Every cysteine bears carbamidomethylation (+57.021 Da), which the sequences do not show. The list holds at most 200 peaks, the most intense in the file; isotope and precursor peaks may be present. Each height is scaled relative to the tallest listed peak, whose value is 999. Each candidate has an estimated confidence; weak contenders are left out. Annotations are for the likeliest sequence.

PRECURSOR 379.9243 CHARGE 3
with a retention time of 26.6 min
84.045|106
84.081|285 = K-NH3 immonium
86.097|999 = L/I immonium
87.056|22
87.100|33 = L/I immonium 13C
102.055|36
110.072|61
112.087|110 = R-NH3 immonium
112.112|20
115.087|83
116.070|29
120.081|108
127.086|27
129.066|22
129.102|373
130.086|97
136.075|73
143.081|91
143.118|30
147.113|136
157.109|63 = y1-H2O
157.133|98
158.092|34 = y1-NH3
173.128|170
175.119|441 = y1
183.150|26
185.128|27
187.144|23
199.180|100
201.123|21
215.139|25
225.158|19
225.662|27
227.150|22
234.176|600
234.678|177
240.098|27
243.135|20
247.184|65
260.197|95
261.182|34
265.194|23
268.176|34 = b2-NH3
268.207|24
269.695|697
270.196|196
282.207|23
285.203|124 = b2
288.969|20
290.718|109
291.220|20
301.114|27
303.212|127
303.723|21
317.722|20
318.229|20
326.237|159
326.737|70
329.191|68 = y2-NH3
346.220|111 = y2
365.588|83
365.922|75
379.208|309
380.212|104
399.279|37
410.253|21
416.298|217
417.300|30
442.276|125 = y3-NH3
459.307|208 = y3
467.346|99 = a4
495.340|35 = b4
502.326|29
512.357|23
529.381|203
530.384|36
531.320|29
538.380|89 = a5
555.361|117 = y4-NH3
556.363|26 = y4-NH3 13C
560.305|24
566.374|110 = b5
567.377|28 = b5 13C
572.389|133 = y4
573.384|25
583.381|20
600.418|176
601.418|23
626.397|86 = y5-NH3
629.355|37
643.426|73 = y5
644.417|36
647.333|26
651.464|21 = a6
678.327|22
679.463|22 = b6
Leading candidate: RKPLALIK(+43.01)R, 90%
PTMs: carbamylation on K8
Elemental formula: C51H96N18O11
Calculated mass: 1136.7506 Da
Precursor mass error: +0.4 ppm
Share of listed intensity explained: 37%
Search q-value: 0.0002
Protein match: 40S ribosomal protein S15 (DPMN_107047, A0A9D4QKN1)
Organism: Dreissena polymorpha
Measured neutral mass: 1136.751 Da
Residues whose order the peaks leave open: R1-K2, P3-L4

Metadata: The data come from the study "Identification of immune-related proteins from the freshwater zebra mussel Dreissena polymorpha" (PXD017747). This one is from Dreissena polymorpha. The protein sample was treated with trypsin for digestion. Acquisition instrument: Q Exactive HF.